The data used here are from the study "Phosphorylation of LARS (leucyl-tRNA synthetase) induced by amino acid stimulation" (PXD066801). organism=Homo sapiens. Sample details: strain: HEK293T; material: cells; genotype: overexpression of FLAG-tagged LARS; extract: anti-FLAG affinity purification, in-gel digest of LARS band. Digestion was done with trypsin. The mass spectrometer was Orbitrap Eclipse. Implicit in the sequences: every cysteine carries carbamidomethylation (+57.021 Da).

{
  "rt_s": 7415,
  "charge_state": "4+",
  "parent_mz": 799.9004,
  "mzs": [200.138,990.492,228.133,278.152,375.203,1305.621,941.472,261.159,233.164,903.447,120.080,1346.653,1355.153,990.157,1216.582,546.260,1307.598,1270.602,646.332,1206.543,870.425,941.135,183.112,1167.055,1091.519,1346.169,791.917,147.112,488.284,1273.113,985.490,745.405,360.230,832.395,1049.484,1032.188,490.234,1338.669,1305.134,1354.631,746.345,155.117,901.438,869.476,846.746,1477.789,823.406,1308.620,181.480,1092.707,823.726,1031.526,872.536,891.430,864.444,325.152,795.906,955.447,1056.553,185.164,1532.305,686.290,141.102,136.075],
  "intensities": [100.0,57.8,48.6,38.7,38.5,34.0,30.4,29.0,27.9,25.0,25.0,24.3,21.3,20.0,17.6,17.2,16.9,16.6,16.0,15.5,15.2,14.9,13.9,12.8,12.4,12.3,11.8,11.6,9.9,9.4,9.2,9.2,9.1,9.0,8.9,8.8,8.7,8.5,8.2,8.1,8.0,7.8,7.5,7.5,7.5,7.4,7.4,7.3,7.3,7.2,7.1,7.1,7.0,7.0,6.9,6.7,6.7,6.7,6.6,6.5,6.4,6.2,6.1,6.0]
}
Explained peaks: imm. F at 120.080, y1 at 147.112, a2 at 200.138, b2 at 228.133, int(IF-CO) at 233.164, int(IF) at 261.159, y2 at 278.152, int(FLV) at 360.230, b3 at 375.203, b4 at 488.284, y4 at 490.234, y8^2+ at 546.260, y5 at 646.332, y6 at 745.405, y24^3+ at 941.472, y25^3+ at 990.492, y17^2+ at 1049.484, y8 at 1091.519, y9 at 1206.543, y22^2+ at 1305.621, y10 at 1307.598, y23-H2O^2+ at 1346.169, y23-NH3^2+ at 1346.653, y23^2+ at 1355.153
Top hit: NIFLVAATLRPETMFGQTN(deam)CWVRPDMK (98%)
Modified residues: deamidation on N19 | Precursor mass error: +1.8 ppm | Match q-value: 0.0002 | Neutral mass: 3195.572 Da